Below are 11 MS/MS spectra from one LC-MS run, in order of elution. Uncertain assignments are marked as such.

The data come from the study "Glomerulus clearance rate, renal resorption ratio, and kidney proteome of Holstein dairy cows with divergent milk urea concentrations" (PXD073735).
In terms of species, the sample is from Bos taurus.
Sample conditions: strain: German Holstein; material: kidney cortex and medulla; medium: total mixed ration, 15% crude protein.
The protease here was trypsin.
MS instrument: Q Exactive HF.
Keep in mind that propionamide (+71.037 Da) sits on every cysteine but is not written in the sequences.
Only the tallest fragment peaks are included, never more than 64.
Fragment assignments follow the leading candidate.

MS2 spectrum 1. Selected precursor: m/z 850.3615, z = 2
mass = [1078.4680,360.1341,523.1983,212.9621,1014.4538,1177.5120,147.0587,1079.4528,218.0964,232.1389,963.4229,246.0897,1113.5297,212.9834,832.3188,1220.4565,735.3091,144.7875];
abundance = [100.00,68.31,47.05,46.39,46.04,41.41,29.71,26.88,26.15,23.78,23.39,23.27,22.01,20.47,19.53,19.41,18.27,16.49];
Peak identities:
  232.1389 y2 +GR
  963.4229 y9
  1078.4680 y10 +N(+0.98)
  1177.5120 y11 +V
  246.0897 b2 +CA
  360.1341 b3 +N
  523.1983 b4 +Y
  1014.4538 y10-64
  1113.5297 y11-64
  147.0587 a1
  218.0964 a2
Sequences that fit: {"CANYVN(+0.98)GNM(+15.99)ENAVGR": 0.60}

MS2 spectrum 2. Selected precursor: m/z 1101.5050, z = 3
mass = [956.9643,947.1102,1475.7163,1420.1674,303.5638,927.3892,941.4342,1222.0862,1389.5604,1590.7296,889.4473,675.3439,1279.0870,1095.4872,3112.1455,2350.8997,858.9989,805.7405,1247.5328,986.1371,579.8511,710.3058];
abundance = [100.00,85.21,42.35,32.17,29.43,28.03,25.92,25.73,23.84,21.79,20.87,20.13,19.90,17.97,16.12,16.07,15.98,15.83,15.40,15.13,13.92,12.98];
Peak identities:
  675.3439 y6
  889.4473 y8 +DV
  1475.7163 y14
  1590.7296 y15 +D
  956.9643 y18^2 +PPK
  1279.0870 y23^2
  1420.1674 y26^2 +PGQ
  1389.5604 b12
  1095.4872 p-17^3
Sequences that fit: {"AEFDPGQDTYQHPPKDSSGQQVDVSPTSQR at M+1": 0.60}

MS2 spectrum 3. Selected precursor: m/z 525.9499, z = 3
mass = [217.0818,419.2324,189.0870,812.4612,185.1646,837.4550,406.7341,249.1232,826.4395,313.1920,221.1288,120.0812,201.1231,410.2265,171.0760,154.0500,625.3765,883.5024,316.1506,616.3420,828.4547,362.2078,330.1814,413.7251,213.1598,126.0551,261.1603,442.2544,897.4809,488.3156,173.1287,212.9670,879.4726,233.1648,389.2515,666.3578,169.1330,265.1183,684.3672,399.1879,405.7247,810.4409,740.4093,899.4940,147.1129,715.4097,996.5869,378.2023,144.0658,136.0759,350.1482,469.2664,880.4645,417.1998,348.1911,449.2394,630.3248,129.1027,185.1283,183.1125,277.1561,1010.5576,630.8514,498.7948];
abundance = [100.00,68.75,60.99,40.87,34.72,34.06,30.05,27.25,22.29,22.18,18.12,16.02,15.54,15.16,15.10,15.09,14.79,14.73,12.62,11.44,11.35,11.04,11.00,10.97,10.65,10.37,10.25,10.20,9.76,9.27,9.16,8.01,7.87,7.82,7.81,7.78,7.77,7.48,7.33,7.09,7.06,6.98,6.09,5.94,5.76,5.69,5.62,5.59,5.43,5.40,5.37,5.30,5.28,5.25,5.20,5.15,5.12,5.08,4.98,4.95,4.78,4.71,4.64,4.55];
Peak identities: no assignments
Sequences that fit: none found

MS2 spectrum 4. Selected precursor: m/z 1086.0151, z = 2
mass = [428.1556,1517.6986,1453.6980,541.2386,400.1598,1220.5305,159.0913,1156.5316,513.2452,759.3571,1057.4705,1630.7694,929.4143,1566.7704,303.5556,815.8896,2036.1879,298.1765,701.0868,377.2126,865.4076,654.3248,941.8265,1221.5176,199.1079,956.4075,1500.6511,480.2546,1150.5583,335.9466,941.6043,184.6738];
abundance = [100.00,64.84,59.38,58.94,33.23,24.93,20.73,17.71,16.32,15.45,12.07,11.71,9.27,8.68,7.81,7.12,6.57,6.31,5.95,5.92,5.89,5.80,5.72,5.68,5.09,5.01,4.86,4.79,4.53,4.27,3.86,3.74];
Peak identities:
  377.2126 y3 +TTR
  929.4143 y8
  1057.4705 y9 +Q
  1220.5305 y10 +Y
  1517.6986 y13 +PTV
  759.3571 y13^2
  1630.7694 y14 +L
  815.8896 y14^2
  428.1556 b4
  541.2386 b5 +I
  654.3248 b6 +L
  865.4076 y8-64
  1156.5316 y10-64
  1453.6980 y13-64
  400.1598 a4
  513.2452 a5
  199.1079 internal-PT
  298.1765 internal-PTV
  159.0913 immonium W
Sequences that fit: {"SN(-17.03)GWILPTVYQGM(+15.99)YNATTR": 0.35}

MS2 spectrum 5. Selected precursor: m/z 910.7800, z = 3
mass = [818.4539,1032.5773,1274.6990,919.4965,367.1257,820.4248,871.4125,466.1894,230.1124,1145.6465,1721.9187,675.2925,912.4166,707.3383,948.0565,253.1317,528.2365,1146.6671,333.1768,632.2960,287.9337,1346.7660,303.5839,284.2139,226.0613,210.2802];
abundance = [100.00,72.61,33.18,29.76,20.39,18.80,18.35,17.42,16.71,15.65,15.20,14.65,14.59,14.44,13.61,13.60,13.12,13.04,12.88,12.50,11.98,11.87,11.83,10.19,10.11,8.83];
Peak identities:
  818.4539 y8
  919.4965 y9 +T
  1032.5773 y10 +L
  230.1124 b2 +QT
Sequences that fit: {"QTKDLTDTLMDNM(+15.99)SSLTSLSVSTPK at M+1": 0.30, "QTKDLTDTLM(+15.99)DNMSSLTSLSVSTPK at M+1": 0.25}

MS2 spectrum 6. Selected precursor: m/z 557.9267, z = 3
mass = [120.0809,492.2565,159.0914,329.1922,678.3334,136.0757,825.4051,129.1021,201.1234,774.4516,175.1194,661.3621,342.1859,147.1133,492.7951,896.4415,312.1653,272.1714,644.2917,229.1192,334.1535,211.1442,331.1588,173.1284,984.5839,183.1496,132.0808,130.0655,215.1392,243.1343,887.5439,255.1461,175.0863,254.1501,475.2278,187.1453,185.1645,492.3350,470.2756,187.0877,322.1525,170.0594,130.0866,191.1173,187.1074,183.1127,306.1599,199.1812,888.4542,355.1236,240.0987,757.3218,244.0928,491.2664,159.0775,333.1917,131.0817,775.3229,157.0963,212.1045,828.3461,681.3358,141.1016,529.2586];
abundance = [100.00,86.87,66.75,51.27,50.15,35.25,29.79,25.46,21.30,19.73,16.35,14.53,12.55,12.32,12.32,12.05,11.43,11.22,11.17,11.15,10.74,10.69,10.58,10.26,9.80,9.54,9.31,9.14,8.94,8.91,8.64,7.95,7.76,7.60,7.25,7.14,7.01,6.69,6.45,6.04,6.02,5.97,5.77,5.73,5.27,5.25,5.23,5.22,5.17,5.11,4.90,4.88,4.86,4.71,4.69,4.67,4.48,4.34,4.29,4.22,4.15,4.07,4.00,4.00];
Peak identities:
  175.1194 y1 +R
  272.1714 y2 +P
  329.1922 y3 +G
  492.2565 y4 +Y
  678.3334 y5 +W
  825.4051 y6 +F
  896.4415 y7 +A
  159.0775 b2 +AS
  529.2586 b5 +LEQ
  644.2917 b6 +D
  775.3229 b7 +M
  255.1461 y2-17
  312.1653 y3-17
  475.2278 y4-17
  331.1588 y5-17^2
  254.1501 b3-18
  757.3218 b7-18
  828.3461 b8-18
  131.0817 a2
  173.1284 internal-SL-28
  183.1127 internal-SL-18
  201.1234 internal-SL
  215.1392 internal-LE-28
  243.1343 internal-LE
  244.0928 internal-QD
  306.1599 internal-FW-28
  334.1535 internal-FW
  120.0809 immonium F
  136.0757 immonium Y
  159.0914 immonium W
Sequences that fit: {"ASLEQDMAFWYGPR at M+1": 0.99}

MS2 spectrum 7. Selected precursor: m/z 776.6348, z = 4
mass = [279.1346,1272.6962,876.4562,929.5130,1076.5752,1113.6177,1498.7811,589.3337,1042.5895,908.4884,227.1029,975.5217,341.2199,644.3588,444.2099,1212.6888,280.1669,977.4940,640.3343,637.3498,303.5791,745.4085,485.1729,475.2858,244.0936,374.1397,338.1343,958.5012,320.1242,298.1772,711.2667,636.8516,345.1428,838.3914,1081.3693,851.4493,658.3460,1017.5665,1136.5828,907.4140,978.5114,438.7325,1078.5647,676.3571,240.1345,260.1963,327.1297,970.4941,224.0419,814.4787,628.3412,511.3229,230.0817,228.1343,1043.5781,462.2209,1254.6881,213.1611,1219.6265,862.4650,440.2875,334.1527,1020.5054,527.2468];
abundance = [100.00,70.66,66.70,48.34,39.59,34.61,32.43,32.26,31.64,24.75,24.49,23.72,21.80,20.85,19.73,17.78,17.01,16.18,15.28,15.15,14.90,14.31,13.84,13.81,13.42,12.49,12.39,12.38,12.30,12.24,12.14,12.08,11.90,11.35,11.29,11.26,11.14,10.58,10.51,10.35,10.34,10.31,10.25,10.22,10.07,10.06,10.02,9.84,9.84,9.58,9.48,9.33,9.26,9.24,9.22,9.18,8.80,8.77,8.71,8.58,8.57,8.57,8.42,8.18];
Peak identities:
  260.1963 y2 +LK
  475.2858 y5 +SGA
  589.3337 y6 +N
  876.4562 y8 +TW
  438.7325 y8^2
  975.5217 y9 +V
  1076.5752 y10 +T
  1272.6962 y12 +PV
  636.8516 y12^2
  1498.7811 y14 +PE
  462.2209 b5
  676.3571 b7 +TL
  907.4140 b9 +GC
  1020.5054 b10 +L
  958.5012 y9-17
  1254.6881 y12-18
  628.3412 y12-17^2
  244.0936 b3-18
  345.1428 b4-18
  444.2099 b5-18
  658.3460 b7-18
  280.1669 internal-PVT-18
  298.1772 internal-PVT
  320.1242 internal-SSY-18
  338.1343 internal-SSY
  374.1397 internal-M(+15.99)PE
  485.1729 internal-SSYM(+15.99)
  637.3498 y12^2+i
Sequences that fit: {"SSSTVTLGCLVSSYM(+15.99)PEPVTVTWNSGALK at M+2": 0.90}

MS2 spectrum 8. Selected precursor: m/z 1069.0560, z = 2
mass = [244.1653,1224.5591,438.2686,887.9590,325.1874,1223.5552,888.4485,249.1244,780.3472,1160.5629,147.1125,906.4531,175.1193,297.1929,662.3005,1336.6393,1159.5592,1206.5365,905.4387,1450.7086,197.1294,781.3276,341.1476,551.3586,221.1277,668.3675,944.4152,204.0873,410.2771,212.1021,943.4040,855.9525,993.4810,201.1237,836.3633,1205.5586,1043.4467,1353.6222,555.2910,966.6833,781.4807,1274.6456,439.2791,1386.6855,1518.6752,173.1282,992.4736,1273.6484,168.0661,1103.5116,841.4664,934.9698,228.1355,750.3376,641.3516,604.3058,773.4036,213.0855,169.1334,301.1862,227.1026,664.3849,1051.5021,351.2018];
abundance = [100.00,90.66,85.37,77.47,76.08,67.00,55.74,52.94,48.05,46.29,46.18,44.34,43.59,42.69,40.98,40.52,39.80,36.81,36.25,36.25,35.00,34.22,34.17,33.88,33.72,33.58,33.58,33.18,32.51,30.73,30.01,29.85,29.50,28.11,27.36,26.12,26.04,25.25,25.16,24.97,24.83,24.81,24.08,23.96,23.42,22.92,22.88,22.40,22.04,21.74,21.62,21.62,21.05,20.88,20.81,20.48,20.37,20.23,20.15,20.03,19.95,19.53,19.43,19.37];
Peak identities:
  147.1125 y1 +K
  244.1653 y2 +P
  604.3058 y5 +M(+15.99)NV
  905.4387 y8 +PGF
  992.4736 y9 +S
  1223.5552 y11 +GC
  1336.6393 y12 +I
  1159.5592 y11-64
  1205.5586 y11-18
  1206.5365 y11-17
  773.4036 y14-17^2
  197.1294 b2-18
  555.2910 b6-18
  668.3675 b7-18
  212.1021 internal-PGG
  228.1355 internal-GGL
  325.1874 internal-PGGL
  438.2686 internal-PGGLL
  993.4810 y9+i
  1160.5629 y11-64+i
  1224.5591 y11+i
Sequences that fit: {"LTFPGGLLIGCSPGFM(+15.99)NVPK at M+2": 0.85}

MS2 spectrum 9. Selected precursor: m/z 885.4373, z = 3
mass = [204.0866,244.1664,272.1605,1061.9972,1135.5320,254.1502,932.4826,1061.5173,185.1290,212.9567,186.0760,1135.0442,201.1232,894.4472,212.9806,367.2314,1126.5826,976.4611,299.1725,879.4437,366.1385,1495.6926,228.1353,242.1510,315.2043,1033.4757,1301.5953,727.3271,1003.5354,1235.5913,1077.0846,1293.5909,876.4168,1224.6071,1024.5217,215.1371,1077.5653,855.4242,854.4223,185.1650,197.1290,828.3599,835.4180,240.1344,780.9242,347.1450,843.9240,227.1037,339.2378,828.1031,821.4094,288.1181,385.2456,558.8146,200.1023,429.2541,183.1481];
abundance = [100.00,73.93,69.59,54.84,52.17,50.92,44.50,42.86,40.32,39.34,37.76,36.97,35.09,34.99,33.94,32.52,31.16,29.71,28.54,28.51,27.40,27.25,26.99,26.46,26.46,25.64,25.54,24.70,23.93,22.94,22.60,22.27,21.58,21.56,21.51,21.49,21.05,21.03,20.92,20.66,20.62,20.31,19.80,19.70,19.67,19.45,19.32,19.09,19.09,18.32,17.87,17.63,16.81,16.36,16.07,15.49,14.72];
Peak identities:
  244.1664 y2 +PK
  315.2043 y3 +A
  855.4242 y7
  1061.9972 y20^2
  1135.5320 y21^2 +F
  1235.5913 y23^2 +SL
  185.1290 b2 +LA
  272.1605 b3 +S
  385.2456 b4 +L
  254.1502 b3-18
  367.2314 b4-18
  200.1023 internal-AAG
Sequences that fit: {"LASLFGLDQAAAGHGNEFFQ(+0.98)YTAPK": 0.55, "LASLFGLDQ(+0.98)AAAGHGNEFFQYTAPK": 0.10, "LASLFGLDQAAAGHGNEFFQYTAPK at M+1": 0.10, "LASLFGLDQAAAGHGN(+0.98)EFFQYTAPK": 0.05}

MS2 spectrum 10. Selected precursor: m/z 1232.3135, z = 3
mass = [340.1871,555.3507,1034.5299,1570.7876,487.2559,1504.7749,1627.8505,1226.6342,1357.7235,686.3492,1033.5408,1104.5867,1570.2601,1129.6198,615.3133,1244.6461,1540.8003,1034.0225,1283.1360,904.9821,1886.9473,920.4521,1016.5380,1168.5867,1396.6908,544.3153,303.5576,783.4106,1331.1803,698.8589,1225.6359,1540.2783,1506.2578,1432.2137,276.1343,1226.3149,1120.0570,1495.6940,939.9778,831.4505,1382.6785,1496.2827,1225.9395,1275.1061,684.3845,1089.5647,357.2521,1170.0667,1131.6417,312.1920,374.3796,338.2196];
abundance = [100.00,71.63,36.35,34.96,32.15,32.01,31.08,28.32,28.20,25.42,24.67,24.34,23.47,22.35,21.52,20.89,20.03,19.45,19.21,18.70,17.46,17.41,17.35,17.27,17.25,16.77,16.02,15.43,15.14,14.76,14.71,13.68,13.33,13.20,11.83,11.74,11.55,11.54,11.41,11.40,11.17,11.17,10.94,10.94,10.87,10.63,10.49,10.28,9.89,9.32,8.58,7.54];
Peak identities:
  357.2521 y3 +LPK
  555.3507 y5 +PT
  684.3845 y6 +E
  831.4505 y7 +F
  1016.5380 y9 +NA
  1129.6198 y10 +L
  1244.6461 y11 +D
  1357.7235 y12 +I
  1627.8505 y16
  1886.9473 y19 +SGN(+0.98)
  1331.1803 y27^2
  1504.7749 y30^2 +PHL
  1540.2783 y31^2 +A
  904.9821 b17^2
  1034.5299 b20^2 +SGN(+0.98)
  1120.0570 b23^2 +GGG
  1506.2578 b30^2
  1570.7876 b31^2 +E
  1496.2827 y30-17^2
  544.3153 b10-18^2
  1226.3149 p-18^3
  1226.6342 p-17^3
  276.1343 internal-QF
  312.1920 internal-PTL
Sequences that fit: {"LVQFQAPHLAGPHLGLESGN(+0.98)GGGVIDLNAFEPTLPK": 0.85}

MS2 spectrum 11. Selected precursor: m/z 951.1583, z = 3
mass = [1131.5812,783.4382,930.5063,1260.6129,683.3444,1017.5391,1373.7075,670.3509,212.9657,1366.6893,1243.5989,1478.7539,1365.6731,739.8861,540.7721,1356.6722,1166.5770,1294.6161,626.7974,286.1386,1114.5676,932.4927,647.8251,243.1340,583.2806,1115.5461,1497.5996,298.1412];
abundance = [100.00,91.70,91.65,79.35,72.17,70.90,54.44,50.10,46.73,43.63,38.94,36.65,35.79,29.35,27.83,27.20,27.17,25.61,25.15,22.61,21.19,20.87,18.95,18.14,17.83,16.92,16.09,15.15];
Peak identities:
  670.3509 y6
  783.4382 y7 +L
  930.5063 y8 +F
  1017.5391 y9 +S
  1131.5812 y10 +N
  1260.6129 y11 +E
  1373.7075 y12 +I
  286.1386 b3 +LGD
  583.2806 b6 +PAE
  1166.5770 b11
  647.8251 b12^2 +Q
  1365.6731 b13 +A
  683.3444 b13^2
  1478.7539 b14 +I
  739.8861 b14^2
  1114.5676 y10-17
  1243.5989 y11-17
  1356.6722 y12-17
  243.1340 internal-IE
  298.1412 internal-PAE
Sequences that fit: {"LGDPAEYAHLVQAIIENSFLN(-17.03)GEVIR": 0.35}